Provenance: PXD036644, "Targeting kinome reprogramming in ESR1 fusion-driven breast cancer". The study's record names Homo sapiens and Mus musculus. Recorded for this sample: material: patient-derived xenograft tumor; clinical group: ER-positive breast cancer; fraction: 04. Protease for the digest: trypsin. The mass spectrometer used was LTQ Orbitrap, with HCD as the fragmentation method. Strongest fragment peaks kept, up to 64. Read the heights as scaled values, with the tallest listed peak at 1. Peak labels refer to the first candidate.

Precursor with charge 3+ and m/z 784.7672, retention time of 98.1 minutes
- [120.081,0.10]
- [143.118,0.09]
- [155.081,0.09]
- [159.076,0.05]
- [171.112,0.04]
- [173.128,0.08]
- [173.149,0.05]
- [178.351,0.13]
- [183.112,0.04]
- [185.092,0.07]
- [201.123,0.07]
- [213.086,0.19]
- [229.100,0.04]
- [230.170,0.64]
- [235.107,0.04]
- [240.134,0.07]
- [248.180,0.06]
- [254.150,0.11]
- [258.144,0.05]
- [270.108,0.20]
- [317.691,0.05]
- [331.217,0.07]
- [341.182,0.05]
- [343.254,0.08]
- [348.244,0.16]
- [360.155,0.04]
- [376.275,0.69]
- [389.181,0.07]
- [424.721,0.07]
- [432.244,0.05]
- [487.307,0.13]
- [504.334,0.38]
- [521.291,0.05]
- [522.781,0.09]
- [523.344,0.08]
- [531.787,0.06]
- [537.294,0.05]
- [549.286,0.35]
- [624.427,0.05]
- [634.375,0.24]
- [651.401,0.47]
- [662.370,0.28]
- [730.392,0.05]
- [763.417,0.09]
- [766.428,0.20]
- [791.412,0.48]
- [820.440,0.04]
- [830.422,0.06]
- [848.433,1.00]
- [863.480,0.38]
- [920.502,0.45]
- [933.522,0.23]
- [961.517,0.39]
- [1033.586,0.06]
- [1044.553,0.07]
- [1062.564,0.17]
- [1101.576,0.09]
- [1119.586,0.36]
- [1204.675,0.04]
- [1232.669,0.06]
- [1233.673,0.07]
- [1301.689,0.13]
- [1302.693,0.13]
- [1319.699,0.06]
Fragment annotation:
mz,ion
848.433,b5
376.275,y1
230.170,intact tag
791.412,b4
651.401,y3
920.502,y6
961.517,b6
504.334,y2
863.480,y5
1119.586,b8
549.286,b2
662.370,b3
634.375,a3
933.522,a6
766.428,y4
270.108,int. GPD
213.086,int. PD
1062.564,b7
487.307,y2-NH3
1302.693,b10-H2O M+1
1301.689,b10-H2O
120.081,imm. F
143.118,int. GL-CO
1101.576,b8-H2O
763.417,a4
155.081,int. GP
173.128,int. LS-CO
185.092,int. PD-CO
240.134,int. GLS-H2O
331.217,b1
201.123,int. LS
1044.553,b7-H2O
1233.673,b9 M+1
830.422,b5-H2O
1319.699,b10
1033.586,y7
1232.669,b9
521.291,a2
258.144,int. GLS
159.076,int. TG
317.691,y3-NH3^2
432.244,y5^2
1204.675,a9
171.112,int. GL
820.440,a5
360.155,int. PDF
183.112,int. LS-H2O
Putative peptide: (+229.16)-TW(+31.99)IEGLTGLSIGPDFQK(+229.16) [90%]
Matched intensity: 88%
Bond coverage: 16 of 16
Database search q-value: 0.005
Protein: Calponin-2 (CNN2, Q99439)
Location: 36-52